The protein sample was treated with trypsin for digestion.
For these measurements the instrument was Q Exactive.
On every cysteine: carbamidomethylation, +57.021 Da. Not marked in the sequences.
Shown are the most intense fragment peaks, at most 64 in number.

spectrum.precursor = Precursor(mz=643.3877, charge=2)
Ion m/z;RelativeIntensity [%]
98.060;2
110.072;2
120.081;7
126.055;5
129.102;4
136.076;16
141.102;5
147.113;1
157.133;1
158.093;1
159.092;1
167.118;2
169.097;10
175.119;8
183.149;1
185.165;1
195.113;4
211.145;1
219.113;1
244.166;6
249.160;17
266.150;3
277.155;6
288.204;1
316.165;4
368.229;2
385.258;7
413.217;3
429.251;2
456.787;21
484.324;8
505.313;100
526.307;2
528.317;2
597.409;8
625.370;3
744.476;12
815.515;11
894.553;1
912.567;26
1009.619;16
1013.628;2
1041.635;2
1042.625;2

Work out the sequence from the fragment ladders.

With m/z 643.3877 and charge 2+, the precursor has a neutral mass of 1284.761 Da.

y series (read from the C-terminus; start 19.018, water plus a proton):
y1 175.119: +156.101 = R
y2 288.204: +113.085 = L/I
y3 385.258: +97.054 = P
y4 484.324: +99.066 = V
y5 597.409: +113.085 = L/I
y6 744.476: +147.067 = F
y7 815.515: +71.039 = A
y8 912.567: +97.052 = P
y9 1009.619: +97.052 = P
Last y ion to MH+: 276.15 = a gap consistent with L/I + Y

The steps fix [276.15 Da]PPAFLVPLR, where a mass stands for residues that they leave open. Read L as L or I.

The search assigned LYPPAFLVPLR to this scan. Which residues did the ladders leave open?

The gap of 276.15 is LY, calculated 276.147.
The whole peptide comes to 1284.759 Da, against 1284.761 measured.

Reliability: confident
Peaks accounted for:
mz,ion
120.081,imm F
136.076,imm Y
141.102,internal PA-CO
158.093,y1-NH3
167.118,internal PP-CO
169.097,internal PA
175.119,y1
183.149,internal PL-CO
195.113,internal PP
211.145,internal PL
219.113,internal AF
249.160,a2
266.150,internal PPA
277.155,b2
288.204,y2
316.165,internal PAF
368.229,y3-NH3
385.258,y3
413.217,internal PPAF
429.251,internal PAFL
456.787,y8++
484.324,y4
505.313,y9++
526.307,internal PPAFL
528.317,internal PAFLV
597.409,y5
625.370,internal PPAFLV
744.476,y6
815.515,y7
912.567,y8
1009.619,y9